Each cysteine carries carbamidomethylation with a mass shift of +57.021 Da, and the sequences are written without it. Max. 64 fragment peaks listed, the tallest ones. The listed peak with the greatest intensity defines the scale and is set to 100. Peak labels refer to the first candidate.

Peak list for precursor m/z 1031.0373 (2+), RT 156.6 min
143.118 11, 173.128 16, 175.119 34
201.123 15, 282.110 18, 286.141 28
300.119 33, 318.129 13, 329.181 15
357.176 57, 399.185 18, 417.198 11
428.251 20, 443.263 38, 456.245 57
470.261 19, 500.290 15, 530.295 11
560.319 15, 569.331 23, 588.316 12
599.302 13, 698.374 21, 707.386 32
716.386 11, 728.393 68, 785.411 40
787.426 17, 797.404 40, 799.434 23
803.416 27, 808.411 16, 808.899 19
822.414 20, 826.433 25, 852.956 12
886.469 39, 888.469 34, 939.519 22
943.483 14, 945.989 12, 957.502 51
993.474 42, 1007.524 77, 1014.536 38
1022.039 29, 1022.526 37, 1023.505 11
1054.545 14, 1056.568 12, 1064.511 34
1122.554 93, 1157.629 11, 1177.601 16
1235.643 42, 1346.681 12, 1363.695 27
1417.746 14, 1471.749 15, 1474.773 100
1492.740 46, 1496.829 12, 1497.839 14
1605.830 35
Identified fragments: 175.12 -> y1, 560.32 -> y6, 707.39 -> y7, 822.41 -> y8, 1007.52 -> y10, 1122.55 -> y11, 1235.64 -> y12, 1363.70 -> y13, 1492.74 -> y14, 1605.83 -> y15, 803.42 -> y15²⁺, 852.96 -> y16²⁺, 888.47 -> y17²⁺, 945.99 -> y18²⁺, 286.14 -> b3, 357.18 -> b4, 456.25 -> b5, 569.33 -> b6, 698.37 -> b7, 826.43 -> b8, 939.52 -> b9, 1054.55 -> b10, 808.41 -> b16²⁺, 1346.68 -> y13-NH3, 143.12 -> a2, 329.18 -> a4, 428.25 -> a5, 1022.04 -> precursor-H2O²⁺, 1022.53 -> precursor-NH3²⁺, 470.26 -> int. VIEQ
Hits:
* VADAVIEQLN(+0.98)GKDFGGSALR, confident
Mods: deamidation on N10
Molecular formula: C89H145N25O31
Theoretical neutral mass: 2060.0538 Da
Mass error: +3.0 ppm
Bonds covered: 14 of 19
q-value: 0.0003
Measured neutral mass: 2060.060 Da
Residues whose order the peaks leave open: V1-A2, G11-K12, S17-L19

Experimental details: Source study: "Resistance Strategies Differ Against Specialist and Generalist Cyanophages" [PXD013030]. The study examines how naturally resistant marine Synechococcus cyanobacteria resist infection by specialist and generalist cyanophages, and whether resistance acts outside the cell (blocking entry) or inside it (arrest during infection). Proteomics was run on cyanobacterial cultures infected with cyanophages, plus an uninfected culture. Recorded for this sample: organism: Synechococcus; treatment: cyanophage infection. Protease used: trypsin. Measured on Q Exactive (HCD).